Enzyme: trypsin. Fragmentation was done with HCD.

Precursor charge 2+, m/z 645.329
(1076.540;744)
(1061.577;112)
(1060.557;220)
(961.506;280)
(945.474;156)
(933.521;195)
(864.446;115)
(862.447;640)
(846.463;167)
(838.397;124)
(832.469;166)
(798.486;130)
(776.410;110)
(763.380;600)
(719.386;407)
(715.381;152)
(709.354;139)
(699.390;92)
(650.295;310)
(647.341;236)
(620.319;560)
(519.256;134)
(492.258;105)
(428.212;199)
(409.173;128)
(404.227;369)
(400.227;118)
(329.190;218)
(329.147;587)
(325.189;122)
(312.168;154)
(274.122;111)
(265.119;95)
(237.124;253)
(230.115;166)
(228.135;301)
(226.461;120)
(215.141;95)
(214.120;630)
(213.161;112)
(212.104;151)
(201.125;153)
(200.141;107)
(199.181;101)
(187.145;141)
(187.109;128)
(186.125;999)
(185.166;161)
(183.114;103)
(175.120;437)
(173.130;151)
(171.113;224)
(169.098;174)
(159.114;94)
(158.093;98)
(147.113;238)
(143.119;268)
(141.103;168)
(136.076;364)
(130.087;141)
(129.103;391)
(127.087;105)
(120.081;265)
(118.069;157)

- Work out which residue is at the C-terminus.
  Arginine, R.

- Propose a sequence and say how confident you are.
  - NVDVVIMDTAGR, probability 99%

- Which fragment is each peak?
  y(1)-NH3	158.093
y(1)	175.120
internal-VI-CO	185.166
a(2)	186.125
internal-TAG-H2O	212.104
internal-VI	213.161
b(2)	214.120
internal-TAG	230.115
b(3)	329.147
y(4)	404.227
b(4)	428.212
y(5)	519.256
y(6)	650.295
y(7)	763.380
y(8)	862.447
y(9)	961.506
y(10)	1076.540
Further peaks fit a co-eluting peptide: GLGETLVGAYPGR (2+, m/z 645.35): b(2) 171.113, b(3) 228.135, y(4) 492.258, y(6) 620.319, y(7) 719.386, y(8) 832.469, y(9) 933.521